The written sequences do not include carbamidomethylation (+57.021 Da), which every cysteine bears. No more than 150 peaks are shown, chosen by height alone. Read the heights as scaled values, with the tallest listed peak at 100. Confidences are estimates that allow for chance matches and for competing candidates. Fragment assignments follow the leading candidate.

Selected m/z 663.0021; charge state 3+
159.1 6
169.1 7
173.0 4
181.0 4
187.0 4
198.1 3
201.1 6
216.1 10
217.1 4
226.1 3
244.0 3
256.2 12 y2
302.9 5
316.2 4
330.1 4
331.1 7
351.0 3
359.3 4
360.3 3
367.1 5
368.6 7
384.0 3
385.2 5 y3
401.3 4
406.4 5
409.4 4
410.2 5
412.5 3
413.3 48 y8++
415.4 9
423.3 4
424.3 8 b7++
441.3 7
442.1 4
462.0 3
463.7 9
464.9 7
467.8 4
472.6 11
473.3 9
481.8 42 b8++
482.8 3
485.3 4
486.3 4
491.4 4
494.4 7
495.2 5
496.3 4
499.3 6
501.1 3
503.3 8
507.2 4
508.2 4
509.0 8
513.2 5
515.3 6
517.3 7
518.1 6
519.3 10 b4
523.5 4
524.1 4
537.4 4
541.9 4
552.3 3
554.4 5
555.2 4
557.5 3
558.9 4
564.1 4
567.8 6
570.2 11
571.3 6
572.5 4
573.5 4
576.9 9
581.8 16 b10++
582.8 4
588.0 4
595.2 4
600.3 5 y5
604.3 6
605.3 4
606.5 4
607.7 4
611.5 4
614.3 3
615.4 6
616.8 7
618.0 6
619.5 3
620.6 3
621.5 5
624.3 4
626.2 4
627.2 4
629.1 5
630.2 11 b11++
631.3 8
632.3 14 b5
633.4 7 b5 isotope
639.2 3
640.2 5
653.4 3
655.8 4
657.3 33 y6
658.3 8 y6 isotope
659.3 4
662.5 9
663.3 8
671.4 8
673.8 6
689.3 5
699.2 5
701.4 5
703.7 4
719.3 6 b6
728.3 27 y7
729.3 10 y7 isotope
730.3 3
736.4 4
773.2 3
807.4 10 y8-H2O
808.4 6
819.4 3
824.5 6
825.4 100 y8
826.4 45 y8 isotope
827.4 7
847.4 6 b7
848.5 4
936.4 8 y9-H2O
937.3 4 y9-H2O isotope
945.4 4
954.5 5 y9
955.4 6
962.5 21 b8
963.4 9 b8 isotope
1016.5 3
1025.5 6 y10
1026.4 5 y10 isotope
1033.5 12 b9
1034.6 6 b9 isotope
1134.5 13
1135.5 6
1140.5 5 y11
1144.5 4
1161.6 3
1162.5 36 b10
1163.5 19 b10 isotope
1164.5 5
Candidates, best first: {"K[Label:13C(6)15N(2)]R[Label:13C(6)15N(4)]SELSQDAEPAGSQETK[Label:13C(6)15N(2)]": "secure, 99%"}
Calculated mass: 1985.9864 Da
Precursor mass error: -1.0 ppm
Explained intensity: 48%
Protein: U3 small nucleolar RNA-associated protein 14 homolog A (UTP14A, Q9BVJ6)
Location: 432-449
Precursor neutral mass: 1985.984 Da
Order not fixed by the main ion series: K1-E4, S14-Q15, T17-K18

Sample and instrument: Sample source (organism): Homo sapiens. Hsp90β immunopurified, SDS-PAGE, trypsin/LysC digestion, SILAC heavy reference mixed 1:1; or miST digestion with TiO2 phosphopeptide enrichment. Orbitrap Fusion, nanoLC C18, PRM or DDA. Instrument: Orbitrap Fusion. Fragment tolerance: 0.5 m/z.